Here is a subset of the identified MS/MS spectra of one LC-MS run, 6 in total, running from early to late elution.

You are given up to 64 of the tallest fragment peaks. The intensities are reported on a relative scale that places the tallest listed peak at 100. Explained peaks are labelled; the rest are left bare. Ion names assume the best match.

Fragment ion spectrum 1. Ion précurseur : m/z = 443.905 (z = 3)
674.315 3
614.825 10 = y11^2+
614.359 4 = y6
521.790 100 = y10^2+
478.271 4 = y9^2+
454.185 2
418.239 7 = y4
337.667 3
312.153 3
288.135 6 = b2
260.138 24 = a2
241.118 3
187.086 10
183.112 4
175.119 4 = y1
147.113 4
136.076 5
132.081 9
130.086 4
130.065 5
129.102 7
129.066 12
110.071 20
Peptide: TWSGRQPVTAAR
Confidence: 99%
Competing matches: -
Matched intensity: 63%; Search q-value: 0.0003

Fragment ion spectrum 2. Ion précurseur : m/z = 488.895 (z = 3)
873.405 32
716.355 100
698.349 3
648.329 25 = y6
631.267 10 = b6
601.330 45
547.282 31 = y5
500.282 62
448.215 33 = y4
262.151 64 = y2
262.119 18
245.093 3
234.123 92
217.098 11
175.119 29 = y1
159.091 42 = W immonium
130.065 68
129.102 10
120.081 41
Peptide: KDDGSQWTVADSR
Confidence: 99%
Competing matches: -
Matched intensity: 33%; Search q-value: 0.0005; From protein: Biosynthetic arginine decarboxylase (speA, Q88QC7); Protein positions: 8-20

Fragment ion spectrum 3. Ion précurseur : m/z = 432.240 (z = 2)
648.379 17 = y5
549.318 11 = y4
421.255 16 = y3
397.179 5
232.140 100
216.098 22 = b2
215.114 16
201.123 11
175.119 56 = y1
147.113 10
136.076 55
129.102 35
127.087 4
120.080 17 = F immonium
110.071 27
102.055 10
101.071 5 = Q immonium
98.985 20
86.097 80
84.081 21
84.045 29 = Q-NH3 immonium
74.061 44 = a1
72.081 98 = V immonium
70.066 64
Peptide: TNVQFVR
Confidence: 98%
Competing matches: -
Matched intensity: 41%; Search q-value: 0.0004; From protein: Diaminopimelate epimerase (dapF, Q88GD4); Protein positions: 177-183

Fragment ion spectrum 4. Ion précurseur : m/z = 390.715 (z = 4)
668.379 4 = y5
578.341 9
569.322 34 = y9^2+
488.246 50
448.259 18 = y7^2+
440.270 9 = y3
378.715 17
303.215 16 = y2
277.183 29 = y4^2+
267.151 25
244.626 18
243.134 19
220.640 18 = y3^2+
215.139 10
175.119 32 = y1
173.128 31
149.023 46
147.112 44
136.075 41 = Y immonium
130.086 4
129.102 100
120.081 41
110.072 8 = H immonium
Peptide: MYKLEVQDLHKR
Confidence: 99%
Competing matches: -
Matched intensity: 33%; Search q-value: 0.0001; From protein: Histidine lysine / arginine / ornithine ABC transporter-ATP binding subunit (hisP, Q88EI0); Protein positions: 1-12

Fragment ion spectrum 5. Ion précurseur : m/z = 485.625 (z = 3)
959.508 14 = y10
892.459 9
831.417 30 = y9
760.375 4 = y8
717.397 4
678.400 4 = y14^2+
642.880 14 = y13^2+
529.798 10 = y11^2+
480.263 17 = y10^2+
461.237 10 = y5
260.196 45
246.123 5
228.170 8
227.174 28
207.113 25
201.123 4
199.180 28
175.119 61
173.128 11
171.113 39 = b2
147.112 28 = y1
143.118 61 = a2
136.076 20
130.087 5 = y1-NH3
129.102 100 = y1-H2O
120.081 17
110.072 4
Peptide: VALIVKAEAVAGADK
Confidence: 99%
Competing matches: -
Matched intensity: 55%; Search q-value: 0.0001; From protein: Methionine--tRNA ligase (metG, Q88NV7); Protein positions: 585-599

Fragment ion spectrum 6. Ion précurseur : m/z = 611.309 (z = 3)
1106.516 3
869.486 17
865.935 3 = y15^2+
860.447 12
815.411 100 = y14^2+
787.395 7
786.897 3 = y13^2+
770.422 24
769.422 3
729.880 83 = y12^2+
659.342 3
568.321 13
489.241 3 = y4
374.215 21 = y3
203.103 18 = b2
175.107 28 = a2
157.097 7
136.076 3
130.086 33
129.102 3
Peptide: TTGNPVRPELFMDAQR
Confidence: 90%
Competing matches: -
Matched intensity: 67%; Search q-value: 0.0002; From protein: UDP-N-acetylglucosamine--N-acetylmuramyl-(pentapeptide) pyrophosphoryl-undecaprenol N-acetylglucosamine transferase (murG, Q88N76); Protein positions: 160-175

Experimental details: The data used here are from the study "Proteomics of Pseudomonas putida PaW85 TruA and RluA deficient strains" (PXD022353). The specimen is from Pseudomonas putida KT2440. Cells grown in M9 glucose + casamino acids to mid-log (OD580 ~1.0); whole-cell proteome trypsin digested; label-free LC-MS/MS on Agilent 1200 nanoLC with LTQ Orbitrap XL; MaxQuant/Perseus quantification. The sample: strain: PaW85 (KT2440 isogenic); material: whole cells; genotype: truA deletion; medium: M9 glucose + casamino acids; time: mid-log phase. The enzyme used for digestion was trypsin. Note that the instrument was LTQ Orbitrap XL.